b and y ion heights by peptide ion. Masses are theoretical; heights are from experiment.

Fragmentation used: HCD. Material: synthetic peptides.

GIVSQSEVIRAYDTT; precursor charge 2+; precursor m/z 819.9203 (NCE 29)
[120.066, 0.08] "y1",
[171.113, 0.78] "b2",
[221.113, 0.25] "y2",
[270.181, 0.55] "b3",
[336.140, 0.05] "y3",
[357.213, 0.26] "b4",
[485.272, 0.07] "b5",
[499.203, 0.02] "y4",
[535.304, 0.04] "b10^2",
[570.241, 0.03] "y5",
[570.822, 0.03] "b11^2",
[572.304, 0.05] "b6",
[641.817, 0.01] "y11^2",
[685.333, 0.02] "y12^2",
[701.346, 0.07] "b7",
[709.867, 0.02] "b13^2",
[726.342, 0.66] "y6",
[800.415, 0.09] "b8",
[839.426, 0.44] "y7",
[913.499, 0.02] "b9",
[938.494, 0.36] "y8",
[1067.537, 0.36] "y9",
[1069.600, 0.18] "b10",
[1140.637, 0.14] "b11",
[1154.569, 1.00] "y10",
[1282.627, 0.24] "y11",
[1303.700, 0.16] "b12",
[1369.659, 0.72] "y12",
[1418.727, 0.17] "b13",
[1468.728, 0.12] "y13"

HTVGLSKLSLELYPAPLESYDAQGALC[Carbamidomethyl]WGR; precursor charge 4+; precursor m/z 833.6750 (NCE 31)
[175.119, 0.13] "y1",
[232.140, 0.29] "y2",
[239.114, 0.23] "b2",
[338.182, 0.04] "b3",
[418.220, 0.27] "y3",
[462.269, 0.03] "b9^2",
[508.288, 0.22] "b5",
[537.303, 0.03] "b15^3",
[578.250, 0.41] "y4",
[583.332, 0.06] "b11^2",
[595.320, 0.09] "b6",
[639.874, 0.20] "b12^2",
[691.334, 0.38] "y5",
[721.406, 0.38] "b13^2",
[723.415, 0.06] "b7",
[762.372, 0.21] "y6",
[769.932, 0.10] "b14^2",
[805.451, 0.66] "b15^2",
[819.393, 1.00] "y7",
[857.443, 0.03] "b24^3",
[861.899, 0.03] "y15^2",
[910.519, 0.07] "b17^2",
[947.452, 0.40] "y8",
[975.041, 0.06] "b18^2",
[1018.489, 0.31] "y9",
[1133.516, 0.35] "y10",
[1157.602, 0.04] "b21^2",
[1278.742, 0.10] "b12",
[1296.579, 0.08] "y11",
[1383.611, 0.06] "y12",
[1441.805, 0.22] "b13",
[1609.895, 0.06] "b15"

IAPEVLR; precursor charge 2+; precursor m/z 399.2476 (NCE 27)
[175.119, 0.08] "y1",
[185.128, 0.10] "b2",
[288.203, 0.06] "y2",
[307.187, 1.00] "y5^2",
[342.706, 0.03] "y6^2",
[387.271, 0.21] "y3",
[516.314, 0.19] "y4",
[613.367, 0.45] "y5",
[684.404, 0.05] "y6"

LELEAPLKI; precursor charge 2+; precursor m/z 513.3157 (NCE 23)
[132.102, 0.04] "y1",
[243.134, 1.00] "b2",
[260.197, 0.09] "y2",
[356.218, 0.13] "b3",
[392.252, 0.13] "y7^2",
[447.768, 0.04] "b8^2",
[456.774, 0.02] "y8^2",
[470.334, 0.22] "y4",
[485.261, 0.08] "b4",
[541.371, 0.23] "y5",
[556.298, 0.07] "b5",
[653.350, 0.02] "b6",
[670.413, 0.24] "y6",
[766.435, 0.07] "b7",
[783.497, 0.80] "y7",
[894.529, 0.04] "b8",
[912.540, 0.13] "y8"

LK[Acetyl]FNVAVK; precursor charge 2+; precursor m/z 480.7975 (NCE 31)
[147.113, 0.26] "y1",
[246.181, 0.15] "y2",
[284.197, 0.39] "b2",
[317.218, 0.21] "y3",
[416.287, 0.07] "y4",
[424.255, 0.10] "y7^2",
[431.265, 0.05] "b3",
[530.330, 0.18] "y5",
[545.308, 0.05] "b4",
[644.377, 0.06] "b5",
[677.398, 1.00] "y6",
[715.414, 0.03] "b6",
[847.504, 0.41] "y7"

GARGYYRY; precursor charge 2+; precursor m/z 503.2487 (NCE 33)
[129.066, 0.28] "b2",
[182.081, 0.20] "y1",
[285.167, 0.22] "b3",
[338.182, 0.12] "y2",
[342.188, 0.06] "b4",
[412.712, 0.40] "b7^2",
[439.219, 0.07] "y6^2",
[474.738, 0.02] "y7^2",
[501.246, 0.25] "y3",
[505.252, 0.43] "b5",
[664.309, 0.14] "y4",
[668.315, 0.50] "b6",
[721.330, 1.00] "y5"

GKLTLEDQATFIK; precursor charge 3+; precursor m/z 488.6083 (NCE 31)
[147.113, 0.41] "y1",
[186.124, 0.03] "b2",
[204.136, 0.03] "y3^2",
[254.660, 0.03] "y4^2",
[260.197, 0.35] "y2",
[299.208, 0.16] "b3",
[321.695, 0.03] "b6^2",
[379.208, 0.04] "b7^2",
[400.255, 0.53] "b4",
[407.265, 0.32] "y3",
[443.237, 0.03] "b8^2",
[508.313, 0.68] "y4",
[513.340, 1.00] "b5",
[529.280, 0.03] "b10^2",
[579.350, 0.93] "y5",
[642.382, 0.50] "b6",
[707.409, 0.22] "y6",
[757.409, 0.36] "b7",
[822.436, 0.32] "y7",
[885.468, 0.14] "b8",
[951.478, 0.09] "y8",
[956.505, 0.03] "b9",
[1204.621, 0.03] "b11"

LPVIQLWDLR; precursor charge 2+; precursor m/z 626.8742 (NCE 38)
[175.119, 0.14] "y1",
[211.144, 0.24] "b2",
[288.203, 1.00] "y2",
[310.213, 0.18] "b3",
[403.230, 0.12] "y3",
[423.297, 0.02] "b4",
[551.355, 0.04] "b5",
[570.332, 0.05] "y9^2",
[589.309, 0.10] "y4",
[702.393, 0.14] "y5",
[830.452, 0.21] "y6",
[943.536, 0.33] "y7",
[1042.604, 0.18] "y8",
[1139.657, 0.07] "y9"